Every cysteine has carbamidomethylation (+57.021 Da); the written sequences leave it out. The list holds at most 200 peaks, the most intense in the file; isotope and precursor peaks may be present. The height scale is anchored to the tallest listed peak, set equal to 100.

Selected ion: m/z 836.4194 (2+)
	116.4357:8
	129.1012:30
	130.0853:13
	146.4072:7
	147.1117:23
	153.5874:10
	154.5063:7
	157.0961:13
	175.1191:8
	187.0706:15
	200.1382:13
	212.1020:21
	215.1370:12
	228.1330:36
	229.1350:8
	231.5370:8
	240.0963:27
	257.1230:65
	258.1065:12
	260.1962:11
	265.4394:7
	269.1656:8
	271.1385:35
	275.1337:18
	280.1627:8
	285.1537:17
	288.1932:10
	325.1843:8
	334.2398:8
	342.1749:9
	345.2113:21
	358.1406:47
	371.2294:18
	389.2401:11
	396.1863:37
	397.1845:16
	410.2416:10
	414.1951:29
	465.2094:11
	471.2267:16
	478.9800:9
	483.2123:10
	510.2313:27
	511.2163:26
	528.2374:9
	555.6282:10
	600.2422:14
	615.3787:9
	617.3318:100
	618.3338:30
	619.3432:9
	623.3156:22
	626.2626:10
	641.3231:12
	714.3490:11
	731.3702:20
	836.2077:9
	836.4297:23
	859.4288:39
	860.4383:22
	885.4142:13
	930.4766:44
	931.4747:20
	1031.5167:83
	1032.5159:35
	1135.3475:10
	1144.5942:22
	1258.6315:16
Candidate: EGAK(+27.99)NITAGANPMEIK [90%]
Cleavages seen: 12 of 15
Source protein: Chaperonin GroEL (groEL, A0A0K2G9S5)
Stretches of unproven order: E1-G2, G9-A10, P12-M13
What each peak is:
  147.1117 y1
  260.1962 y2
  389.2401 y3
  617.3318 y5
  731.3702 y6
  859.4288 y8
  930.4766 y9
  1031.5167 y10
  1144.5942 y11
  1258.6315 y12
  187.0706 b2
  258.1065 b3
  414.1951 b4
  528.2374 b5
  641.3231 b6
  129.1012 y1-H2O
  130.0853 y1-NH3
  371.2294 y3-H2O
  714.3490 y6-NH3
  240.0963 b3-H2O
  396.1863 b4-H2O
  510.2313 b5-H2O
  511.2163 b5-NH3
  623.3156 b6-H2O
  200.1382 internal AK(+27.99)-CO
  212.1020 internal NP
  215.1370 internal IT
  228.1330 internal AK(+27.99)
  271.1385 internal K(+27.99)N
  285.1537 internal GAK(+27.99)
  342.1749 internal AK(+27.99)N
  358.1406 internal PME
  471.2267 internal PMEI
  229.1350 internal AK(+27.99) iso1
  618.3338 y5 iso1
  860.4383 y8 iso1
  931.4747 y9 iso1
  1032.5159 y10 iso1

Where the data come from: Organism: Nitrospira moscoviensis. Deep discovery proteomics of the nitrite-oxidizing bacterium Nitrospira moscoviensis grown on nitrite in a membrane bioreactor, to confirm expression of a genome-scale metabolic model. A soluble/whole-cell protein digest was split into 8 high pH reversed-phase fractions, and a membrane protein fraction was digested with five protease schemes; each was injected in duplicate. Conditions of this sample: run type: fraction series; strain: M-1; genome: NZ_CP011801.1; material: cells; medium: NOB mineral salts medium with nitrite; setting: membrane bioreactor, steady state; extract: soluble protein fraction, high pH reversed-phase fractionated; fraction: high pH fraction 3. Digestion of the proteins employed trypsin. MS instrument: Q Exactive.